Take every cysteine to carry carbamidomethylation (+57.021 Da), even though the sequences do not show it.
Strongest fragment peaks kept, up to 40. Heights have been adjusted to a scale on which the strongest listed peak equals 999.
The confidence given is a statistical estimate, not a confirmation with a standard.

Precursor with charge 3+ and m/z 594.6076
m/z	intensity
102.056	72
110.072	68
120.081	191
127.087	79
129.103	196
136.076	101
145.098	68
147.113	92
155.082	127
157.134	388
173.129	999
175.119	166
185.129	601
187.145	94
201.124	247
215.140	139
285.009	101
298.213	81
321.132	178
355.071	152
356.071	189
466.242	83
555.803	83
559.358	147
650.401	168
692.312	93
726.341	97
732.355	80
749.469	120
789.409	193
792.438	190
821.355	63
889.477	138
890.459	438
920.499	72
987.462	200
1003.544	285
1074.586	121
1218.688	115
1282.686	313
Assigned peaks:
102.06 → immonium E
120.08 → immonium F
129.10 → y1-H2O
147.11 → y1
692.31 → y6
821.36 → y7
Likeliest peptide: QSGEAFVELESEDDVK
Estimated probability: 0.60

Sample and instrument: Sampled organism(s): Mus musculus. The digest was prepared with trypsin. The mass spectrometer used for acquisition was Q Exactive HF. Fragment peaks have been charge-reduced to 1+ wherever their charge could be determined.